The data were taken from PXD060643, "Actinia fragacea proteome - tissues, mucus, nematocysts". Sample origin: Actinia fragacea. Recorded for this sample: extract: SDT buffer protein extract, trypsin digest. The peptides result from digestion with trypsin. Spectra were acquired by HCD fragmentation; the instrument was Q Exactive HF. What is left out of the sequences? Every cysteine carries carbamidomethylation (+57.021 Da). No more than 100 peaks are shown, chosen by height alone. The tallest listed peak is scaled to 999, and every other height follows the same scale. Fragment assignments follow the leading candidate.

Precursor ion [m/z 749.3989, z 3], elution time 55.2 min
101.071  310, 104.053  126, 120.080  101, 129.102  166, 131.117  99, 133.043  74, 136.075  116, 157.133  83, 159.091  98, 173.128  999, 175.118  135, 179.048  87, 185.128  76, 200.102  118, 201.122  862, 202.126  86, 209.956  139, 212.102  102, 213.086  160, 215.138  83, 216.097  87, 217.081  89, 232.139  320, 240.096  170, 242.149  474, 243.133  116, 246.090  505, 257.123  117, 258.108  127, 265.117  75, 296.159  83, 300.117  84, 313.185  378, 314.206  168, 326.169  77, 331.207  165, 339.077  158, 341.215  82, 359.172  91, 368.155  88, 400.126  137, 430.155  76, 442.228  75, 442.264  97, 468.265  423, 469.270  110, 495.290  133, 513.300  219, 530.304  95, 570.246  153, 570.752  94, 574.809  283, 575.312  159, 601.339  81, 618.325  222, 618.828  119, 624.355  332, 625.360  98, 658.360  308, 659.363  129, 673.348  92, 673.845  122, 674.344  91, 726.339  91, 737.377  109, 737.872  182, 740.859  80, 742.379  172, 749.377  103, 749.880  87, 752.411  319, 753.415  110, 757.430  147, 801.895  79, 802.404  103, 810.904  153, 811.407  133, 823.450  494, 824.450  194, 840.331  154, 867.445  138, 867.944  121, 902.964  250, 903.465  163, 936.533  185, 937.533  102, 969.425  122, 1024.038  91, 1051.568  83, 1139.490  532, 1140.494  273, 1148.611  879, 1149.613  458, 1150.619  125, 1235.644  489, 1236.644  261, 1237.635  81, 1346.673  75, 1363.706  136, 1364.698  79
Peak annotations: 175.118 y1, 232.139 y2, 331.207 y3, 468.265 y4, 624.355 y6, 752.411 y7, 823.450 y8, 936.533 y9, 1051.568 y10, 1148.611 y11, 574.809 y11++, 1235.644 y12, 618.325 y12++, 1363.706 y13, 810.904 y15++, 867.445 y16++, 902.964 y17++, 201.122 b2, 314.206 b3, 442.264 b4, 513.300 b5, 1346.673 y13-NH3, 673.348 y13-H2O++, 673.845 y13-NH3++, 737.377 y14-H2O++, 737.872 y14-NH3++, 801.895 y15-H2O++, 495.290 b5-H2O, 173.128 a2, 157.133 internal AI-CO, 185.128 internal AI, 200.102 internal QA, 213.086 internal PD, 215.138 internal IE-CO, 216.097 internal QS, 240.096 internal EQ-H2O, 242.149 internal LQ, 243.133 internal IE, 257.123 internal QQ, 258.108 internal EQ, 300.117 internal SPD, 313.185 internal LQA, 326.169 internal PDI, 341.215 internal VLQ, 442.228 internal QAIE, 101.071 imm. Q, 202.126 b2 iso1, 469.270 y4 iso1, 575.312 y11++ iso1, 618.828 y12++ iso1, 625.360 y6 iso1, 674.344 y13-NH3++ iso1, 753.415 y7 iso1, 811.407 y15++ iso1, 824.450 y8 iso1, 867.944 y16++ iso1, 903.465 y17++ iso1, 937.533 y9 iso1, 1149.613 y11 iso1, 1150.619 y11 iso2, 1236.644 y12 iso1, 1364.698 y13 iso1
Shortlist:
1. TVLQAIEQQSPDIAQGVHVGR	firm, 99%
Formula: C96H160N30O32 | Intensity explained: 71% | Residues whose order the peaks leave open: T1-V2, E7-Q8, G16-V17